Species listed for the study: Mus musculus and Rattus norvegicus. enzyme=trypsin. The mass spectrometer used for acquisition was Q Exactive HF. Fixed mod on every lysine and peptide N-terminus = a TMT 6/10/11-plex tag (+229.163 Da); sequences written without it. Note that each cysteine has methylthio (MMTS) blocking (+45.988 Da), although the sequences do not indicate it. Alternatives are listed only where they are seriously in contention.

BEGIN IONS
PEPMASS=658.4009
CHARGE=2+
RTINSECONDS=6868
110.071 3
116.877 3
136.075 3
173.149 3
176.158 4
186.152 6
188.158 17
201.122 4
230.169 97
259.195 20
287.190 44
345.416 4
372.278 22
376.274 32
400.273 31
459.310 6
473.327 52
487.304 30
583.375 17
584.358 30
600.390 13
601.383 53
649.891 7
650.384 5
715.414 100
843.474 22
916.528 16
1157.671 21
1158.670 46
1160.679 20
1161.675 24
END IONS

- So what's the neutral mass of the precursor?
  The calculation (m/z − 1.00728) × 2 returns 1314.787 Da.

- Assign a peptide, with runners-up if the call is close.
  GLSLDQPK
Confidence in the match: almost certain

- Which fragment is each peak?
  y1+ (376.274) | y2+ (473.327) | y3+ (601.383) | y6+ (916.528) | b1+ (287.190) | b2+ (400.273) | b3+ (487.304) | b4+ (600.390) | b5+ (715.414) | b6+ (843.474) | y3-H2O+ (583.375) | y3-NH3+ (584.358) | a1+ (259.195) | a2+ (372.278) | a3+ (459.310) | prec-NH3++ (649.891) | internal LS (201.122) | cleaved tag (230.169)

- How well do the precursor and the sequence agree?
  Compared with the calculated m/z (658.4029), the error amounts to -3.1 ppm.